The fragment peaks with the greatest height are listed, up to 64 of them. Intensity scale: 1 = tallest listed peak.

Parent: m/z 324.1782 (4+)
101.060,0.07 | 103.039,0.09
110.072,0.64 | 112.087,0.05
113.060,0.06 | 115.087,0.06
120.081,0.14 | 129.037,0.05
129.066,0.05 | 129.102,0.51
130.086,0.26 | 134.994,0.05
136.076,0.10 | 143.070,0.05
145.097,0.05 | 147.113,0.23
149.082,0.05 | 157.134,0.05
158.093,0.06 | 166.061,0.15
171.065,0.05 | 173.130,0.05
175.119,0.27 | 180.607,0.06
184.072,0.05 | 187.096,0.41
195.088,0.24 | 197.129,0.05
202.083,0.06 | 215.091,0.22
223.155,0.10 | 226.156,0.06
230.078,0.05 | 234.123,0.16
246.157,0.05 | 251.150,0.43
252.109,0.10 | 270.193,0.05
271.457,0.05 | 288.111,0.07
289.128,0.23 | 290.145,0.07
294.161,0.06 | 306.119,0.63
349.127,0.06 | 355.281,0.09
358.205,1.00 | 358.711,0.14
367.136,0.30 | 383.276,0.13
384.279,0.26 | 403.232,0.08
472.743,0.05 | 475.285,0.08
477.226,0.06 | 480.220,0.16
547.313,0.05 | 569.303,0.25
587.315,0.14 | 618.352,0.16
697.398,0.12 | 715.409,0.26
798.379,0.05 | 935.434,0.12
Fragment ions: 110.072 = Imm-H | 112.087 = Imm-R-NH3 | 129.102 = y1-H2O | 130.086 = y1-NH3 | 147.113 = y1 | 290.145 = b5++ | 358.205 = y6++ | 367.136 = internal HND | 472.743 = y8++ | 480.220 = internal LHND | 569.303 = internal PSRLD | 618.352 = y5 | 697.398 = y6-H2O | 715.409 = y6
Shortlist: {"VLHNDPSRLDK": 0.90}
Modifications: none
Chemical formula: C55H92N18O18
Monoisotopic mass: 1292.6837 Da
Error: -0.0 ppm
Bond coverage: 4 of 10
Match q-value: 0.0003
Source protein: Actin-related protein 2 (ARP2, P32381)
Position in protein: 328-338
Observed mass: 1292.684 Da
Order taken from the database: V1-H3, N4-D5, S7-D10

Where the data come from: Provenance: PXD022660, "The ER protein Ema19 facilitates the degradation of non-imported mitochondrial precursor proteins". Species in the dataset: Chlamydomonas reinhardtii and Saccharomyces cerevisiae. Sample conditions: material: cell lysate; medium: full medium with 2% glucose; extract: GFP-Trap co-immunoprecipitation, on-bead tryptic digest. Digestion was done with trypsin. MS instrument: Q Exactive HF. Charge deconvolution was applied to those fragments whose charge was readable.